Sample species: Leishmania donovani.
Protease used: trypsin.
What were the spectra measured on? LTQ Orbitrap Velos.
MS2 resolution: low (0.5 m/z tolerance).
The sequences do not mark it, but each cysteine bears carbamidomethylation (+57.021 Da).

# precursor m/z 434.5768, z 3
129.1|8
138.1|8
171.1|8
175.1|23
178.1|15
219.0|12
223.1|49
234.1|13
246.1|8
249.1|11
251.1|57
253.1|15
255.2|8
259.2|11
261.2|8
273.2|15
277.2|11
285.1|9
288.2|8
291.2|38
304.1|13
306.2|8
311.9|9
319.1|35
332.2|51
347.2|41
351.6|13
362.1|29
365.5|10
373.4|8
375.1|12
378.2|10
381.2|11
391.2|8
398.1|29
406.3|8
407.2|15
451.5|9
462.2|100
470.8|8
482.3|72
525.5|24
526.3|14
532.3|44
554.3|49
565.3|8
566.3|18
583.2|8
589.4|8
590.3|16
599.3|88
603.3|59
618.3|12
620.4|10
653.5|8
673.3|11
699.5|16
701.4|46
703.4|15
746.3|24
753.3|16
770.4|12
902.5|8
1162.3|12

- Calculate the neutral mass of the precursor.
  It comes to 1300.709 Da, via (m/z − 1.00728) × 3.

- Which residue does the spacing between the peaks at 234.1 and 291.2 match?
  The gap is 57.1, which matches glycine (G), residue mass 57.0.

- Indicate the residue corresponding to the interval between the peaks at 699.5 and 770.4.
  The gap comes to 70.9. The residue that fits is alanine (A), residue mass 71.0.

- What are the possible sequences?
  VNEGTVVAVAAGSK
Estimated probability: 99%

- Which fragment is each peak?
  y1-H2O at 129.1 | y2 at 234.1 | b5²⁺ at 251.1 | y3-H2O at 273.2 | y3 at 291.2 | y8²⁺ at 351.6 | y4 at 362.1 | b10²⁺ at 470.8 | y6 at 532.3 | b6-NH3 at 583.2 | y7 at 603.3 | b7 at 699.5 | b8 at 770.4 | y10 at 902.5